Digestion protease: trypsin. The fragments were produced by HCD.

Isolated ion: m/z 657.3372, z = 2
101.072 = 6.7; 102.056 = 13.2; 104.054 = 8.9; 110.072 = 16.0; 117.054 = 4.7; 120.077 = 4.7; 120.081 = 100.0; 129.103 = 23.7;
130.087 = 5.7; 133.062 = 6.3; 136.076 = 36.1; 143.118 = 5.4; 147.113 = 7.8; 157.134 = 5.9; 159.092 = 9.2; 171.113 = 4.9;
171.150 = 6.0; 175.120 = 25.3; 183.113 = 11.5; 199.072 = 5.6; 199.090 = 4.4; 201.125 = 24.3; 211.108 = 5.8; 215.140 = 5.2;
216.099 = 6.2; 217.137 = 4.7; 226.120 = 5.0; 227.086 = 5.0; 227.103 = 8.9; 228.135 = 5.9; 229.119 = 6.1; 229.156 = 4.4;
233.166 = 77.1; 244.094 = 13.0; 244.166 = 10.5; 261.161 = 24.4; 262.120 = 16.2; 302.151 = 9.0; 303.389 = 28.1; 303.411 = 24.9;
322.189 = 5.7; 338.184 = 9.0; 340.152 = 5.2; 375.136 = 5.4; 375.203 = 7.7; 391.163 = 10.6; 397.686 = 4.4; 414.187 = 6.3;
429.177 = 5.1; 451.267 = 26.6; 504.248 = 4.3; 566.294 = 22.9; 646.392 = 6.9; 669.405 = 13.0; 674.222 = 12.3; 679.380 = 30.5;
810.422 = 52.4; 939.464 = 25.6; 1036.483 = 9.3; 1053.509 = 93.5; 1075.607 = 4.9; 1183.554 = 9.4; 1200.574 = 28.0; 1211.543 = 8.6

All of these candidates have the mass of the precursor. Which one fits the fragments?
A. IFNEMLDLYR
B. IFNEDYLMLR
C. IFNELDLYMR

IFNEMLDLYR, choice A.

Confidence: firm
Assigned peaks: 102.056 is imm E, 104.054 is imm M, 120.081 is imm F, 136.076 is imm Y, 175.120 is y1, 201.125 is internal LD-28, 216.099 is internal NE-28, 229.119 is internal LD, 233.166 is a2, 244.094 is internal NE, 261.161 is b2, 262.120 is internal FN, 338.184 is y2, 375.136 is internal NEM, 375.203 is b3, 391.163 is internal FNE, 451.267 is y3, 504.248 is b4, 566.294 is y4, 679.380 is y5, 810.422 is y6, 939.464 is y7, 1036.483 is y8-17, 1053.509 is y8, 1183.554 is y9-17, 1200.574 is y9